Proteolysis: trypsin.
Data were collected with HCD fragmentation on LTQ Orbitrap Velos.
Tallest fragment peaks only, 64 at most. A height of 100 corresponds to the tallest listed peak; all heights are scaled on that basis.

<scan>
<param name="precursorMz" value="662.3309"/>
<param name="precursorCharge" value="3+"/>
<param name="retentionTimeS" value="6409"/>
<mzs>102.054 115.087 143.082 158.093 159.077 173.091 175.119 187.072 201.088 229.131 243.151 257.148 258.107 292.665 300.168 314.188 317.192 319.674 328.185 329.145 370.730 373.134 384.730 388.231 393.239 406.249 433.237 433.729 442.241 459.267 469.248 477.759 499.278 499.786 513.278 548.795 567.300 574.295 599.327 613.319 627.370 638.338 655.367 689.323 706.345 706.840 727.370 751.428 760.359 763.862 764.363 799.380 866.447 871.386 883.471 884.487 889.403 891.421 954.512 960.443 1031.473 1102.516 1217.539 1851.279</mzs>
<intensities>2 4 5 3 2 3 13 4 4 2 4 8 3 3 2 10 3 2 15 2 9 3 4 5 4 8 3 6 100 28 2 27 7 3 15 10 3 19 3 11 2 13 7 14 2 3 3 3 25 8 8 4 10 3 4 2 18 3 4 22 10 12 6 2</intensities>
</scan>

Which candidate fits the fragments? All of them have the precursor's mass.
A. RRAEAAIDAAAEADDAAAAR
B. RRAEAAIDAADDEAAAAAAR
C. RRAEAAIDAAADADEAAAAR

A, namely RRAEAAIDAAAEADDAAAAR.

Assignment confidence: secure, 99%
Fragment matches: 102.054: immonium E | 115.087: int AA-CO | 143.082: int AA | 158.093: y1-NH3 | 159.077: int DA-CO | 173.091: int AE-CO | 175.119: y1 | 187.072: int DA | 201.088: int AE | 229.131: y2-NH3 | 257.148: b4(2+) | 258.107: int DAA | 292.665: b5(2+) | 300.168: y3-NH3 | 317.192: y3 | 319.674: b6-NH3(2+) | 328.185: b6(2+) | 329.145: int DAAA | 373.134: int ADDA | 384.730: b7(2+) | 388.231: y4 | 433.237: b8-H2O(2+) | 433.729: b8-NH3(2+) | 442.241: b8(2+) | 459.267: y5 | 469.248: b9-NH3(2+) | 477.759: b9(2+) | 513.278: b10(2+) | 548.795: b11(2+) | 567.300: b5-NH3 | 574.295: y6 | 613.319: b12(2+) | 627.370: a6 | 638.338: b6-NH3 | 655.367: b6 | 689.323: y7 | 706.345: b14(2+) | 751.428: b7-NH3 | 760.359: y8 | 763.862: b15(2+) | 764.363: b15(2+) iso1 | 799.380: b16(2+) | 866.447: b8-NH3 | 871.386: y9-H2O | 883.471: b8 | 889.403: y9 | 954.512: b9 | 960.443: y10 | 1031.473: y11 | 1102.516: y12 | 1217.539: y13